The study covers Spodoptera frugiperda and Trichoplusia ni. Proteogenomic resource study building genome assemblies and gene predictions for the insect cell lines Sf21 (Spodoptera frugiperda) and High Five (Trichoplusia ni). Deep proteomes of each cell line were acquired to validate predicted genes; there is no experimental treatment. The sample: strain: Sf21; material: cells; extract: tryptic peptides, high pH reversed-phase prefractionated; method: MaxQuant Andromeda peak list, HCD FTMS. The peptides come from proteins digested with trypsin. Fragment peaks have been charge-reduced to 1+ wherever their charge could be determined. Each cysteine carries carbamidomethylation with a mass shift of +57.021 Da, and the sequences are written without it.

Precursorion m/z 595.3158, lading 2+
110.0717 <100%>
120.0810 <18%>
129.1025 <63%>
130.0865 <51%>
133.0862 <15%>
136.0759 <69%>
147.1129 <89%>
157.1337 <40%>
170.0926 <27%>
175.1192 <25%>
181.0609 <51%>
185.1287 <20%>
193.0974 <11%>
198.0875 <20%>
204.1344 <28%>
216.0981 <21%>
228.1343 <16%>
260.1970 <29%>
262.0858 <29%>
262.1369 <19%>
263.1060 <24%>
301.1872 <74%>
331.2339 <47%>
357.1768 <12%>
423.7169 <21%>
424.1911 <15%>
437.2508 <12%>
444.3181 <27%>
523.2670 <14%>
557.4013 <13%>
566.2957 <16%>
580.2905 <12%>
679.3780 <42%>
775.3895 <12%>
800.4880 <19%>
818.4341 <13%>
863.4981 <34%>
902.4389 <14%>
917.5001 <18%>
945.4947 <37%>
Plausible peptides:
- NM(+15.99)QNEIIALK	confident, 99%
Mods: oxidation on M2 | Explained intensity: 33% | Backbone bonds with an ion: 7 of 9 | Precursor neutral mass: 1188.617 Da
Peak annotations:
129.1025: y(1)-H2O
130.0865: y(1)-NH3
147.1129: y(1)
198.0875: b(2)-CH4SO
260.1970: y(2)
262.0858: b(2)
331.2339: y(3)
357.1768: internal-NEI
444.3181: y(4)
557.4013: y(5)
800.4880: y(7)